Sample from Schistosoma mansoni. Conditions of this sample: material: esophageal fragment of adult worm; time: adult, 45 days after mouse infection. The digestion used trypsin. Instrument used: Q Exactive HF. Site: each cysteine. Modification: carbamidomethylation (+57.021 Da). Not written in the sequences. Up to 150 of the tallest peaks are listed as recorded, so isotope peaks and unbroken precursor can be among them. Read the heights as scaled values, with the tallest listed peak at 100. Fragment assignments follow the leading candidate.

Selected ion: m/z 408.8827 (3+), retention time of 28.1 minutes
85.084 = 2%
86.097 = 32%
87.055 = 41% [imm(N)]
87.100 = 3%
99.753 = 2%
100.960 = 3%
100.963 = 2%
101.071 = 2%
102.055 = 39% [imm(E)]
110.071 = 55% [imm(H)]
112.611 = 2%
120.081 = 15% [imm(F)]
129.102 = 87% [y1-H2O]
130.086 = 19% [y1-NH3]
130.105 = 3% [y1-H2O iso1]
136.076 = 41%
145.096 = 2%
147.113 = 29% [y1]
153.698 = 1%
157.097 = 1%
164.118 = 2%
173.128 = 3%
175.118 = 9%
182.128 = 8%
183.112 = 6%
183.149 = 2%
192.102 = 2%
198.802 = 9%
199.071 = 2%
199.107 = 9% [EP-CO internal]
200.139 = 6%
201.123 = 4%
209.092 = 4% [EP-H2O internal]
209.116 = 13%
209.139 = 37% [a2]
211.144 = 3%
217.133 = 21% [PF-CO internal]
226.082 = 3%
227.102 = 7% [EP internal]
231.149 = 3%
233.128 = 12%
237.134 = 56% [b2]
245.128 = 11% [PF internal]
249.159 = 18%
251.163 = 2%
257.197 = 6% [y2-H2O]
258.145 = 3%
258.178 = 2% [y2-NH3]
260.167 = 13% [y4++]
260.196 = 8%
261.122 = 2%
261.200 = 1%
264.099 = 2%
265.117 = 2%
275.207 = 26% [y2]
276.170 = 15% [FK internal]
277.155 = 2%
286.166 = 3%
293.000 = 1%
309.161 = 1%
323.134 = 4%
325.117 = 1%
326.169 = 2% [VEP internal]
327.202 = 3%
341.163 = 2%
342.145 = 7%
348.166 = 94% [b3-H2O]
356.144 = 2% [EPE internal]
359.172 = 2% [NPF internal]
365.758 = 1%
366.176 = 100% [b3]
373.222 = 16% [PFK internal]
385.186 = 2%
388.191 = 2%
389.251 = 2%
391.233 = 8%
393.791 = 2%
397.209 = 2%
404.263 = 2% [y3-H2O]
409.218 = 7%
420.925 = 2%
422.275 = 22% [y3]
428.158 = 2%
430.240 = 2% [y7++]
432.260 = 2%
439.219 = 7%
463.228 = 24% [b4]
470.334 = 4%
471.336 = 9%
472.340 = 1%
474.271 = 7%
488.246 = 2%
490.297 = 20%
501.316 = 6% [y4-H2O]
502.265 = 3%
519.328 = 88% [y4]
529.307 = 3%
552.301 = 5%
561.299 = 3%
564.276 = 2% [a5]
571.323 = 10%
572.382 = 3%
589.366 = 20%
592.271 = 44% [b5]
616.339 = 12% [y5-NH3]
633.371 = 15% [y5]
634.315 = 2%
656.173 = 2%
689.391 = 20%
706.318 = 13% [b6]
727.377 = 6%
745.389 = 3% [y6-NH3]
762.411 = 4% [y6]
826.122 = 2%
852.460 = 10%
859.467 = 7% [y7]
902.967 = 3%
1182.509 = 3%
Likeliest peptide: HVEPENPFKK (confidence 0.99)
Modified residues: none
Elemental formula: C56H85N15O16
Calculated monoisotopic mass: 1223.6299 Da
Backbone bonds with an ion: 8 of 9
Measured neutral mass: 1223.626 Da
Stretches of unproven order: H1-V2